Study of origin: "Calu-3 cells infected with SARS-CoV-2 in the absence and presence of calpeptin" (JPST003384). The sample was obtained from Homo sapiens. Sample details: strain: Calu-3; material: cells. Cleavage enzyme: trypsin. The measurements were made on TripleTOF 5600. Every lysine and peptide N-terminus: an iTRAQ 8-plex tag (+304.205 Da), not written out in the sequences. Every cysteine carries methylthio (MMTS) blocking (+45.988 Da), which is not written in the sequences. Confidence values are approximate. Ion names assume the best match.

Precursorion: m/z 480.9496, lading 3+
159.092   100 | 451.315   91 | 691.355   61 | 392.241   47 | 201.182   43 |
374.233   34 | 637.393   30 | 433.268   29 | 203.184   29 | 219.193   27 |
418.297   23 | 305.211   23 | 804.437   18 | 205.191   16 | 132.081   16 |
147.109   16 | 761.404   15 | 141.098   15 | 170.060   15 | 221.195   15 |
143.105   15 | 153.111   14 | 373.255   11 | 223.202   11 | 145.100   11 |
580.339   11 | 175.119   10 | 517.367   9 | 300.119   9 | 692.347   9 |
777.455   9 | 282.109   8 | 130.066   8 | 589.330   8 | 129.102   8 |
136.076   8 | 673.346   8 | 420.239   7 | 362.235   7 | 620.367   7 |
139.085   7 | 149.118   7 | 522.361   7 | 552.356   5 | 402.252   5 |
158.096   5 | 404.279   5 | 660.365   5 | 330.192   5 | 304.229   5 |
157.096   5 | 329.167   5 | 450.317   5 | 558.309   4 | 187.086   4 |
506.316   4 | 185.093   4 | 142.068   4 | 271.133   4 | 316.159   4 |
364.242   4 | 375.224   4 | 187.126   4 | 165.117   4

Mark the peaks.
159.092,imm W
282.109,int. PSD-18
300.119,int. PSD
305.211,intact tag
392.241,b1
451.315,y1
558.309,b3-18
620.367,y2-17
637.393,y2
673.346,b4-18
691.355,b4
804.437,b5

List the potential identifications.
SPSDLWK
Reliability: 95%
Not ruled out: none

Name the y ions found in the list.
y1 and y2.

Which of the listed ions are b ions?
b1, b4 and b5.

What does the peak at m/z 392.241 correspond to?
m/z 392.241 corresponds to b1, i.e. the first residue (S), charge 1+.